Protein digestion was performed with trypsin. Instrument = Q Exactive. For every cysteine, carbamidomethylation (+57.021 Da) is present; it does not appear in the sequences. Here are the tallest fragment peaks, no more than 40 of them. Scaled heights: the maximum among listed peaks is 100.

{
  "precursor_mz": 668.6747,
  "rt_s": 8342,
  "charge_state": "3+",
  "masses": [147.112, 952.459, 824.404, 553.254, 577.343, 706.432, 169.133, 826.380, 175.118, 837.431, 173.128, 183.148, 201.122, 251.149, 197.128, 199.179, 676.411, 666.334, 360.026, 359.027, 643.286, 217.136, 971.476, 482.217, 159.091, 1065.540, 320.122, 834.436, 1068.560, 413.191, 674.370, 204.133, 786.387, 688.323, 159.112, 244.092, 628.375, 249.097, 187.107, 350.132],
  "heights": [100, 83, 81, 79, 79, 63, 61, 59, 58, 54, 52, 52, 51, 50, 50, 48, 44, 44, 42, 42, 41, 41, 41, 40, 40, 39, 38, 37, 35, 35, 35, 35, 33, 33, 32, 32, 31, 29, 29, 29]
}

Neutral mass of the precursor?
2003.002 Da, obtained as 3 × (m/z − 1.00728).

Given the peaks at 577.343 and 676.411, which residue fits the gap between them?
The spacing of 99.068 matches valine (V), whose residue mass is 99.068.

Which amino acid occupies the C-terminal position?
R, arginine.

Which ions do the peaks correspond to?
y1 +R 175.118, y3 +FC 482.217, y4 +A 553.254, y5 +L 666.334, y7 +GT 824.404, y8 +F 971.476, b2 +HL 251.149, b5 +LNV 577.343, b6 +V 676.411

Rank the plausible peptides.
HLLNVVNENFGTLAFCR
Confidence in the match: 99%
Runners-up: n/a

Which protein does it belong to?
Methionine aminopeptidase 2 (METAP2, A0A671WX45), residues 419 to 435.

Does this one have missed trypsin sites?
Zero missed sites.

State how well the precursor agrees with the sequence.
Referenced to the computed m/z of 668.6755, the error is -1.2 ppm.

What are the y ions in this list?
y1, y3, y4, y5, y7 and y8.